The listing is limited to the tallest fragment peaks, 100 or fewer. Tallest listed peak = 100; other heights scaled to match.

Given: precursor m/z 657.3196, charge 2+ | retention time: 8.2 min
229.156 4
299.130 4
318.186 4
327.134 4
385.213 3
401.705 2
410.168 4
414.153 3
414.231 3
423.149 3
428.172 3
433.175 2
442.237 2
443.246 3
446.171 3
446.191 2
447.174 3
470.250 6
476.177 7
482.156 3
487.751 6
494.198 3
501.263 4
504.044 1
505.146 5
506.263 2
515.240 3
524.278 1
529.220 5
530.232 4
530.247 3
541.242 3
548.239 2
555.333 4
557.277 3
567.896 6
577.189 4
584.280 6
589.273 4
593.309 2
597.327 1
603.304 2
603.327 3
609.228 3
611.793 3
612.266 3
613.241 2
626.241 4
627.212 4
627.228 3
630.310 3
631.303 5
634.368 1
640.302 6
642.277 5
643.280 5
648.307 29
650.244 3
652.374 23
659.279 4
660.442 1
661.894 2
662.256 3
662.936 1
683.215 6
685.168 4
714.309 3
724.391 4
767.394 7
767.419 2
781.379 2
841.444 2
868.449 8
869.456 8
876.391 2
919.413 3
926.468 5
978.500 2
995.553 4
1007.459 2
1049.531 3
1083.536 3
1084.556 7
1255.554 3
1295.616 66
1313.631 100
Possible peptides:
* ETNTTDPLGHTK: 99%
Calculated mass: 1312.6259 Da
Precursor error: -1.0 ppm
From protein: NAD-dependent histone deacetylase SIR2 (SIR2, P06700)
Species: Saccharomyces cerevisiae
Neutral mass: 1312.625 Da
Order not shown by the fragments: E1-T2, N3-T4, H10-K12
Fragment ions:
1313.63 prec
648.31 prec-H2O++
652.37 y6
869.46 y8 iso1
868.45 y8
767.39 y7
584.28 y11-NH3++
529.22 b5-H2O
327.13 b3-H2O
555.33 y5
1083.54 y10
662.26 b6
385.21 y3
428.17 b4-H2O
446.19 b4
442.24 y4
634.37 y6-H2O

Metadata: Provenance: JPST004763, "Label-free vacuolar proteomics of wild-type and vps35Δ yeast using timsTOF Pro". The material is from Saccharomyces cerevisiae. Isolated vacuoles digested with the iST kit; label-free DDA-PASEF on a timsTOF Pro; searched against UniProt yeast with PEAKS Studio X at 1% FDR. The sample: strain: BY4741; material: isolated vacuoles; genotype: vps35 deletion; time: stationary phase. Digestion protease: trypsin. Instrument = timsTOF Pro.